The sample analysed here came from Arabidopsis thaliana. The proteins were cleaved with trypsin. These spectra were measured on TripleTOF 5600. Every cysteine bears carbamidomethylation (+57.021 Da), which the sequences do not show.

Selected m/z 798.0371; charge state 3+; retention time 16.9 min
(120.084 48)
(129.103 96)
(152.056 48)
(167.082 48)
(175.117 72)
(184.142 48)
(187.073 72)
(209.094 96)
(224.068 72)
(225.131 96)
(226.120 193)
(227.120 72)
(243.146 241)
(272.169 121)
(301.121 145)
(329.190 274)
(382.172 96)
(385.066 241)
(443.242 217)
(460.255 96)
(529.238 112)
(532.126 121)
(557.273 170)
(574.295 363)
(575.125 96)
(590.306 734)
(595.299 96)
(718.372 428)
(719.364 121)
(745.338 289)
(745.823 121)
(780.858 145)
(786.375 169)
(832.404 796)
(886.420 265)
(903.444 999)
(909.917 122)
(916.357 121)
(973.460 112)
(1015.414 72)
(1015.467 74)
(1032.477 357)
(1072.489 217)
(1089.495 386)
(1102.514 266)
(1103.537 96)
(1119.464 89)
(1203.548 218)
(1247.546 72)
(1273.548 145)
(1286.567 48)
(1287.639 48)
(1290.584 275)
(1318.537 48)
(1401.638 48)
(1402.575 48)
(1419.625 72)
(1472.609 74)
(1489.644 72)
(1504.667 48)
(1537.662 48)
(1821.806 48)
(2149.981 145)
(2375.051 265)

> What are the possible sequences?
* NKPSFPNSTESNGEANQFNGPR (very high)

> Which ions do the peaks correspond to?
120.084 [F immonium] | 175.117 [y1] | 225.131 [b2-18] | 226.120 [b2-17] | 243.146 [b2] | 272.169 [y2] | 329.190 [y3] | 443.242 [y4] | 460.255 [internal KPSF] | 557.273 [b5-17] | 574.295 [b5] | 590.306 [y5] | 718.372 [y6] | 745.338 [b14^2] | 780.858 [b15^2] | 832.404 [y7] | 886.420 [y8-17] | 903.444 [y8] | 909.917 [y17^2] | 973.460 [b9] | 1015.467 [y9-17] | 1032.477 [y9] | 1072.489 [y10-17] | 1089.495 [y10] | 1102.514 [b10] | 1203.548 [y11] | 1273.548 [y12-17] | 1286.567 [b12-17] | 1290.584 [y12] | 1401.638 [y13-18] | 1402.575 [y13-17] | 1419.625 [y13] | 1472.609 [b14-17] | 1489.644 [b14] | 2149.981 [y20]

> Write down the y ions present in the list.
y1, y2, y3, y4, y5, y6, y7, y8, y9, y10, y11, y12, y13, y17 and y20.

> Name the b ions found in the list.
b2, b5, b9, b10, b14 and b15.